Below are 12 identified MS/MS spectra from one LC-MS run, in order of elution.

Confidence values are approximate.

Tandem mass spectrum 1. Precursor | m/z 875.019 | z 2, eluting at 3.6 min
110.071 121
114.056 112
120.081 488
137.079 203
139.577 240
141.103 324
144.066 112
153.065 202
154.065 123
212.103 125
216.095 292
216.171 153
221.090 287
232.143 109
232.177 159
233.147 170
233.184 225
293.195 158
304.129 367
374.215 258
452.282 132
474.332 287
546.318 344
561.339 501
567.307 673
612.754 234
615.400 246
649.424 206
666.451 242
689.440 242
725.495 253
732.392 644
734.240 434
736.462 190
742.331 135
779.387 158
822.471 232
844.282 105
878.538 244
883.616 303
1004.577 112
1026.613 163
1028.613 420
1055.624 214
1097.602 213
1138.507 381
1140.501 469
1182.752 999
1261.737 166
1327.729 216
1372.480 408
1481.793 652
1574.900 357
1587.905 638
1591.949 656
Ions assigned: 883.616: y2+, 452.282: b1+, 567.307: b2+, 779.387: b4+, 120.081: imm F
Peptide matches:
#1 (tmtpro)-FDPDSK(tmtpro)K(tmtpro), probability 0.90
Elemental formula: C61[13C]21H132N12[15N]6O22

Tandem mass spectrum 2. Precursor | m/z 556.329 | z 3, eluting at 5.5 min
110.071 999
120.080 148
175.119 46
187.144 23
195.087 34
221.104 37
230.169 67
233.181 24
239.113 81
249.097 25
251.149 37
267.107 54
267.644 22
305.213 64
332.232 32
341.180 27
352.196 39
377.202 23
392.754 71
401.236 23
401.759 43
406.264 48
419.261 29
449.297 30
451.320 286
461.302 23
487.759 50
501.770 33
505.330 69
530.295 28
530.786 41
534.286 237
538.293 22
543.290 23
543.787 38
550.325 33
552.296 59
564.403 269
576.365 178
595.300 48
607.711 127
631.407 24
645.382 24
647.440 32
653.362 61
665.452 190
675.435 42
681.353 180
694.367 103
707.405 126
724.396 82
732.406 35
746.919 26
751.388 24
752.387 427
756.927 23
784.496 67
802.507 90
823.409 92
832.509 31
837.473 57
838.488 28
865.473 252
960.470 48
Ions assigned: 451.320: y1+, 564.403: y2+, 665.452: y3+, 802.507: y4+, 401.759: y4++, 419.261: b1+, 534.286: b2+, 681.353: b3+, 752.387: b4+, 865.473: b5+, 501.770: b6++, 552.296: b7++, 647.440: y3-H2O+, 784.496: y4-H2O+, 392.754: y4-H2O++, 449.297: y5-H2O++, 543.290: b7-H2O++, 653.362: a3+, 724.396: a4+, 837.473: a5+, 550.325: precursor-H2O+++, 221.104: int HT-H2O, 239.113: int HT, 251.149: int IH, 352.196: int IHT, 110.071: imm H, 120.080: imm F, 305.213: whole tag
Peptide matches:
#1 (tmtpro)-NDFAIHTLK(tmtpro), probability 0.99
Elemental formula: C64[13C]14H125N15[15N]4O20

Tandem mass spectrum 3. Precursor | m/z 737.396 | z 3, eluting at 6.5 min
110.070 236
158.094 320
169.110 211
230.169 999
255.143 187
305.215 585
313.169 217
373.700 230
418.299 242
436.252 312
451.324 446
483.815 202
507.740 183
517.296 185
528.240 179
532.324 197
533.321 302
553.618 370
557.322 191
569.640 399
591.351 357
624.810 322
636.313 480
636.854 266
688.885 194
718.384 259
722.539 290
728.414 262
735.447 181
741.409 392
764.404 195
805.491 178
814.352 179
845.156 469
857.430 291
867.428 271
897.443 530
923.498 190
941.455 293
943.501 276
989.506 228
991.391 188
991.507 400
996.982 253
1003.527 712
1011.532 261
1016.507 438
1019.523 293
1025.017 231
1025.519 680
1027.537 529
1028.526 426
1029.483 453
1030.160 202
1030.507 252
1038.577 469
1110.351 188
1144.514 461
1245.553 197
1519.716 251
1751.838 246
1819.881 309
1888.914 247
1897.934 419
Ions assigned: 636.313: y6+, 1029.483: y9+, 1144.514: y10+, 1245.553: y11+, 418.299: b1+, 533.321: b2+, 591.351: b5++, 158.094: y1-NH3+, 255.143: y2-NH3+, 305.215: whole tag
Peptide matches:
#1 (tmtpro)-IDK(tmtpro)TDYMVGSYGPR, probability 0.90
Elemental formula: C86[13C]14H158N20[15N]4O29S

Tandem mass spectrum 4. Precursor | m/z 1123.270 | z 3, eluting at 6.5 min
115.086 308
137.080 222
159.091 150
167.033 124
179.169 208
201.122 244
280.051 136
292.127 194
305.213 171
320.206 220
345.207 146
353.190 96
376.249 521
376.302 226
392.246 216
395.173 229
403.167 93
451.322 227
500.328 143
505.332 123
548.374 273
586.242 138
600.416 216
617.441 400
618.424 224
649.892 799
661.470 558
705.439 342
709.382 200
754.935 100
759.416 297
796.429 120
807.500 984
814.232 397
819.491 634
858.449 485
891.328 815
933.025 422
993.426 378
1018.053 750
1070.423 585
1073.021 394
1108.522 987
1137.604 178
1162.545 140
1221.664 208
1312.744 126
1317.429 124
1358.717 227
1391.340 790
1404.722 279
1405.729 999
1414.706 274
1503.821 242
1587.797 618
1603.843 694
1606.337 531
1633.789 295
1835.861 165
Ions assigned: 451.322: y1+, 754.935: y10++, 933.025: y13++, 1018.053: y15++, 392.246: b1+, 505.332: b2+, 618.424: b3+, 705.439: b4+, 819.491: b5+, 1404.722: b11+, 1503.821: b12+, 600.416: b3-H2O+, 305.213: whole tag
Peptide matches:
#1 (tmtpro)-SLLSNVEGDNAVPMQHNNRPTQPLK(tmtpro), probability 0.90
Elemental formula: C132[13C]14H241N39[15N]4O45S

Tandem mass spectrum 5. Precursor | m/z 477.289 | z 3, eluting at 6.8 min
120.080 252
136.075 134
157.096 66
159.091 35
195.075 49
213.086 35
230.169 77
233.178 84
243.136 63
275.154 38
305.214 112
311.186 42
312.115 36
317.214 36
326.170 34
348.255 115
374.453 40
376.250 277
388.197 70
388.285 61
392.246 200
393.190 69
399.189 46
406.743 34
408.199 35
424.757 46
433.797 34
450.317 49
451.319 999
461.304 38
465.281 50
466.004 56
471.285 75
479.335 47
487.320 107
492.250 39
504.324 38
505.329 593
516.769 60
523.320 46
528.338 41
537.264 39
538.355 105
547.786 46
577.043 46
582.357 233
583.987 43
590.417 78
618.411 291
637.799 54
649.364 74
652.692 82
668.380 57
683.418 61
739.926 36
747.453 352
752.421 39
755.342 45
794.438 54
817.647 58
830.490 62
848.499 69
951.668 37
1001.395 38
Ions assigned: 451.319: y1+, 582.357: y2+, 392.246: b1+, 505.329: b2+, 618.411: b3+, 747.453: b4+, 848.499: b5+, 794.438: y4-H2O+, 487.320: b2-H2O+, 830.490: b5-H2O+, 590.417: a3+, 471.285: precursor-H2O+++, 305.214: whole tag
Peptide matches:
#1 (tmtpro)-SIIETMK(tmtpro), probability 0.99
Elemental formula: C51[13C]14H114N10[15N]4O18S

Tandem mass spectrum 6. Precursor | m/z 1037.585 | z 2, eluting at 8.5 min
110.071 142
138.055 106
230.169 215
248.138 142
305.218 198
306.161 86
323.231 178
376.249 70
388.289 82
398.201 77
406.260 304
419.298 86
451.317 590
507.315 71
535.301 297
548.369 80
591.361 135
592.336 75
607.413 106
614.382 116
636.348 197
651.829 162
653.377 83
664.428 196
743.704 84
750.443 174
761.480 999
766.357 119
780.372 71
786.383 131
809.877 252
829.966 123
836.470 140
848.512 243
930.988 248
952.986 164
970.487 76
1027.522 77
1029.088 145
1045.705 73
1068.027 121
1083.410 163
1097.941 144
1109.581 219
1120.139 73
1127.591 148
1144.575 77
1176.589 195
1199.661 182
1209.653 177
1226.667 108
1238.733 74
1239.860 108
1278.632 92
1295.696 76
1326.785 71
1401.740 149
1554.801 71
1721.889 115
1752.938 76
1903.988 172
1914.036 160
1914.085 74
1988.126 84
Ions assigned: 451.317: y1+, 607.413: y3+, 664.428: y4+, 761.480: y5+, 848.512: y6+, 406.260: b1+, 535.301: b2+, 636.348: b3+, 836.470: b5+, 1127.591: b8+, 1226.667: b9+, 1109.581: b8-H2O+, 507.315: a2+
Peptide matches:
#1 (tmtpro)-TETISFGSVSPGGVK(tmtpro), probability 0.99
Elemental formula: C80[13C]14H154N18[15N]4O29

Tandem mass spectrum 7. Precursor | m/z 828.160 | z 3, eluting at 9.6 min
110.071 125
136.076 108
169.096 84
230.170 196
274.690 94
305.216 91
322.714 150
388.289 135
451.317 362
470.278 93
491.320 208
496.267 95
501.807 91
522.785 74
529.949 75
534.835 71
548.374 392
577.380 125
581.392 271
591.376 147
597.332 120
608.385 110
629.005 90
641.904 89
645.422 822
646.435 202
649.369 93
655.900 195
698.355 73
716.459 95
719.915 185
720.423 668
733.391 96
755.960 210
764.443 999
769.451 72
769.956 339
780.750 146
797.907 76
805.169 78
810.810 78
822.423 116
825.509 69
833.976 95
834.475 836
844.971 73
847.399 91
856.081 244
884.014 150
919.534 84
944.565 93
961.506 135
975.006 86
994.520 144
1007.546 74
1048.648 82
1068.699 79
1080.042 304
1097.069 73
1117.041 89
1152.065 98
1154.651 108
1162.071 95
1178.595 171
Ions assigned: 451.317: y1+, 548.374: y2+, 274.690: y2++, 645.422: y3+, 716.459: y4+, 944.565: y6+, 491.320: b3++, 534.835: b4++, 591.376: b5++, 655.900: b6++, 720.423: b7++, 769.956: b8++, 834.475: b9++, 884.014: b10++, 919.534: b11++, 169.096: int AP, 305.216: whole tag
Peptide matches:
#1 (tmtpro)-K(tmtpro)PFSIEEVEVAPPK(tmtpro), probability 0.99
Elemental formula: C97[13C]21H191N19[15N]6O31

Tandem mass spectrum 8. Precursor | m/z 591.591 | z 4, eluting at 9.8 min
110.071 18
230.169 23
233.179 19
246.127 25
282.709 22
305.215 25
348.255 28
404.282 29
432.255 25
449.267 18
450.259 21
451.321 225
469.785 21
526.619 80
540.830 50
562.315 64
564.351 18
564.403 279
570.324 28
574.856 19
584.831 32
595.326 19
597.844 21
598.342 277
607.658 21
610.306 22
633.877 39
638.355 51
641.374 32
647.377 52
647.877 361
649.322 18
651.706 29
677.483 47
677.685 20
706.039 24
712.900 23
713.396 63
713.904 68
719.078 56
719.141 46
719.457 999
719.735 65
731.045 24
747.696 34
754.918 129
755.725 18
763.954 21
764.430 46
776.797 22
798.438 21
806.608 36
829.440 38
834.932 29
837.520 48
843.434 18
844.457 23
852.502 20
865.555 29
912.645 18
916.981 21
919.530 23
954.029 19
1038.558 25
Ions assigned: 451.321: y1+, 564.403: y2+, 282.709: y2++, 677.483: y3+, 837.520: y4+, 469.785: y5++, 404.282: b1+, 540.830: b4++, 598.342: b5++, 647.877: b6++, 713.396: b7++, 754.918: b8-H2O++, 834.932: b9-H2O++, 305.215: whole tag, 713.904: b7++ iso1
Peptide matches:
#1 (tmtpro)-VDK(tmtpro)EDVMTC(cam)LIK(tmtpro), probability 0.99
Elemental formula: C85[13C]21H182N18[15N]6O30S2

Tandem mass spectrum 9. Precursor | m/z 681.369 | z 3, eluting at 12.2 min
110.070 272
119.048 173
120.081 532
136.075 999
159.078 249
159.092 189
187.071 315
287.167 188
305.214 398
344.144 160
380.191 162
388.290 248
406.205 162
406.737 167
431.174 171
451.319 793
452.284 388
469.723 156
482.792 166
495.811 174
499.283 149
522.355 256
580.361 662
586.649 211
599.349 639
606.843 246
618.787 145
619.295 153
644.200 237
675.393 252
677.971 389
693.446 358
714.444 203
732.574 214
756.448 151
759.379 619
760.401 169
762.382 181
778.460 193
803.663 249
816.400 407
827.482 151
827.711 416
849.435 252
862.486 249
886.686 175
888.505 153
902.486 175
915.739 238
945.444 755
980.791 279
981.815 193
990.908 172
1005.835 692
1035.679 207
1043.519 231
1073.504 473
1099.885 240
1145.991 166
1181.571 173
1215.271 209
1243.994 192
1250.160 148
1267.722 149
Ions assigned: 451.319: y1+, 580.361: y2+, 693.446: y3+, 452.284: b1+, 599.349: b2+, 759.379: b3+, 816.400: b4+, 945.444: b5+, 1073.504: b6+, 120.081: imm F, 136.075: imm Y, 305.214: whole tag
Peptide matches:
#1 (tmtpro)-FFC(cam)GEQYILEK(tmtpro), probability 0.99
Elemental formula: C83[13C]14H146N16[15N]4O25S

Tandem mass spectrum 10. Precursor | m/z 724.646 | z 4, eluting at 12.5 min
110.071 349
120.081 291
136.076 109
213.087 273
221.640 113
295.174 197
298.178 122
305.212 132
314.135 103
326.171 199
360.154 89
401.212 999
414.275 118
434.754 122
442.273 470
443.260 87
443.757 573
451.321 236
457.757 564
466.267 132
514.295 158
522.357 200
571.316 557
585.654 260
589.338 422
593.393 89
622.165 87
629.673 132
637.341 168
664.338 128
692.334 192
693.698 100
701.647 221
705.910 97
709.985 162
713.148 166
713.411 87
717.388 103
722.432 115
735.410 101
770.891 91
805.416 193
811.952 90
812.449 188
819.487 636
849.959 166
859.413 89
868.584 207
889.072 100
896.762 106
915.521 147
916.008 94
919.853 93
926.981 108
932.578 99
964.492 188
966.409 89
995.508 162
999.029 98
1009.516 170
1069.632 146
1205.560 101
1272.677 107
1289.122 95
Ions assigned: 451.321: y1+, 522.357: y2+, 593.393: y3+, 722.432: y4+, 819.487: y5+, 932.578: y6+, 1069.632: y7+, 812.449: y12++, 585.654: y13+++, 442.273: b1+, 221.640: b1++, 589.338: b2+, 295.174: b2++, 401.212: b4++, 457.757: b5++, 514.295: b6++, 571.316: b7++, 1272.677: b8+, 849.959: b12++, 414.275: a1+, 213.087: int PD, 314.135: int PSE, 326.171: int PDI, 360.154: int FPD, 692.334: int PSELQH, 110.071: imm H, 120.081: imm F, 305.212: whole tag
Peptide matches:
#1 (tmtpro)-HFPDILNMPSELQHLPEAAK(tmtpro), probability 0.99
Elemental formula: C119[13C]14H209N29[15N]4O36S

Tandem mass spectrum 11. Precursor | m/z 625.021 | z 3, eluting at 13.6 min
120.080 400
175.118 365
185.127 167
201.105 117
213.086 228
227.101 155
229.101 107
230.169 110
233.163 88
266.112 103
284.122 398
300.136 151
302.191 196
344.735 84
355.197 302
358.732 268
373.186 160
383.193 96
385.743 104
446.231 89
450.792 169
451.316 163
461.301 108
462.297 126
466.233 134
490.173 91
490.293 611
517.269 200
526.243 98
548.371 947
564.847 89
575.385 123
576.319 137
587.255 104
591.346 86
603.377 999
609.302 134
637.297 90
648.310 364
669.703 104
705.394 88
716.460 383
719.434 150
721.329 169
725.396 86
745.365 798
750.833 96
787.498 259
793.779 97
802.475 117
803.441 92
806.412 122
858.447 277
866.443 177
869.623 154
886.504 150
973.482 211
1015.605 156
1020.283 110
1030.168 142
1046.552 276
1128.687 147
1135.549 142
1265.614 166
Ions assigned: 175.118: y1+, 446.231: y4+, 517.269: y5+, 648.310: y6+, 745.365: y7+, 373.186: y7++, 858.447: y8+, 973.482: y9+, 490.293: b2+, 603.377: b3+, 716.460: b4+, 787.498: b5+, 1015.605: b7+, 1128.687: b8+, 462.297: a2+, 575.385: a3+, 185.127: int IA, 201.105: int PM-CO, 229.101: int PM, 300.136: int PMA
Peptide matches:
#1 (tmtpro)-GQLIALDLPMAVGDR, probability 0.99
Elemental formula: C76[13C]7H142N20[15N]2O24S

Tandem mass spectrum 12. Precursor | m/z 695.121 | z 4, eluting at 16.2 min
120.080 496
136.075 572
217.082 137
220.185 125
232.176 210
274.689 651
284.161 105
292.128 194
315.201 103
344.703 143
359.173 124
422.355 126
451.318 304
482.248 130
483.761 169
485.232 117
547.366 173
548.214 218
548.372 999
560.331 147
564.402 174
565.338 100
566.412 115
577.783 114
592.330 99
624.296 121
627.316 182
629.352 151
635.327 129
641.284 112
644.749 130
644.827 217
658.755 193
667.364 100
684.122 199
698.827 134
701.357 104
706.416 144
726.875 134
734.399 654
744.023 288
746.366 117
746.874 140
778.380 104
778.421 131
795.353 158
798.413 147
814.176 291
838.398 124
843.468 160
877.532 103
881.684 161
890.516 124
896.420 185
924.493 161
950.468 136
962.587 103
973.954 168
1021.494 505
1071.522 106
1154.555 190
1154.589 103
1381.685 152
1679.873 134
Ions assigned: 451.318: y1+, 548.372: y2+, 274.689: y2++, 635.327: b3+, 734.399: b4+, 1154.555: b7+, 1381.685: b9+, 485.232: int QEVQ, 120.080: imm F, 136.075: imm Y
Peptide matches:
#1 (tmtpro)-NSEVYQEVQAMFDTLGIPK(tmtpro), probability 0.90
Elemental formula: C112[13C]14H199N25[15N]4O38S

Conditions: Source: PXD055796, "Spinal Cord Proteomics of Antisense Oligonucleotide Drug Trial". In terms of species, the sample is from Homo sapiens. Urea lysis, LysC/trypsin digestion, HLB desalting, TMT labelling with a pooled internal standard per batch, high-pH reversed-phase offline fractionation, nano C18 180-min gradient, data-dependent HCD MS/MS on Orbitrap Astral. Recorded for this sample: run type: fraction series; material: spinal cord tissue; extract: high-pH reversed-phase peptide fraction; fraction: 05. The enzyme used for digestion was trypsin. The fragmentation method was HCD, and the measurements were made on Orbitrap Astral.